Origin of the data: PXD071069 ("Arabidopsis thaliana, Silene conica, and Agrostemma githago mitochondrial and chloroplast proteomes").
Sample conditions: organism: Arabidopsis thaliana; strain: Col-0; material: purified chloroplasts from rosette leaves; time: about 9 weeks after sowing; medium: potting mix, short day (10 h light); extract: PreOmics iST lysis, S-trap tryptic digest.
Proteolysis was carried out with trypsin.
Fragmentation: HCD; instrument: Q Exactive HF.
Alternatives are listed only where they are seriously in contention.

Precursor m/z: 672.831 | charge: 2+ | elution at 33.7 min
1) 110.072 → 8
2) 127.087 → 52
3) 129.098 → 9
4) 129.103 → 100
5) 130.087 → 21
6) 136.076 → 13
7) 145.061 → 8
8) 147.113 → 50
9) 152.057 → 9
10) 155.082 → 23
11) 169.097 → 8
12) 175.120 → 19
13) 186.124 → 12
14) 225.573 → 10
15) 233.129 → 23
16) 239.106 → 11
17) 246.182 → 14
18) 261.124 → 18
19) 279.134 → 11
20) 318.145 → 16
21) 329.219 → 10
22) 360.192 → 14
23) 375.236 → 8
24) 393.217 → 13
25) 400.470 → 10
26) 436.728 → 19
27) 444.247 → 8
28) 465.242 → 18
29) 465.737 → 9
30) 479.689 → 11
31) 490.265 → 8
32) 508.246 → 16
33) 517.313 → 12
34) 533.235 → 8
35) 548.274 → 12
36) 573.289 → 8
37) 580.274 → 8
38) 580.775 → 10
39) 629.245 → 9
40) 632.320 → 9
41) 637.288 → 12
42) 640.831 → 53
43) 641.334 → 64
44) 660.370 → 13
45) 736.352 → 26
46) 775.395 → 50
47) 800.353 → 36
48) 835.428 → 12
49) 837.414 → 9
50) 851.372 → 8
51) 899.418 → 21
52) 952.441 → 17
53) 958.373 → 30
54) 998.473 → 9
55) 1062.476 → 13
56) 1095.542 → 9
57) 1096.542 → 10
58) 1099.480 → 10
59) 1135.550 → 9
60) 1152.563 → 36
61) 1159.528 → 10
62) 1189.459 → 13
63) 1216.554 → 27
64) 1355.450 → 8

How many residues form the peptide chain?
Length: 11 residues.

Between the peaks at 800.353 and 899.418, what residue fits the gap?
Gap: 99.065 | Match: valine (V) | Residue mass: 99.068

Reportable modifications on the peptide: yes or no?
Yes. To report: oxidation on M9.

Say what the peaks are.
147.113 y1 +K, 246.182 y2 +V, 393.217 y3 +M[+15.9949], 508.246 y4 +D, 637.288 y5 +E, 800.353 y6 +Y, 899.418 y7 +V, 1062.476 y8 +Y, 1159.528 y9 +P, 580.274 y9++, 1216.554 y10 +G, 186.124 b2 +KG, 837.414 b7, 952.441 b8 +D, 1099.480 b9 +M[+15.9949], 129.103 y1-H2O, 130.087 y1-NH3, 329.219 y3-CH4SO, 444.247 y4-CH4SO, 573.289 y5-CH4SO, 736.352 y6-CH4SO, 1095.542 y9-CH4SO, 548.274 y9-CH4SO++, 1152.563 y10-CH4SO, 169.097 b2-NH3, 640.831 p-CH4SO++, 318.145 int. GPY, 360.192 int. PYV, 136.076 imm Y, 580.775 y9++ M+1, 641.334 p-CH4SO++ M+1, 1096.542 y9-CH4SO M+1

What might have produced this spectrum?
1) KGPYVYEDM[+15.9949]VK	99%

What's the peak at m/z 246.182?
The peak at m/z 246.182 belongs to y2, i.e. the last 2 residues (VK), charge 1+.

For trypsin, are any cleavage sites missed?
The chain stayed uncut after K1, which makes 1.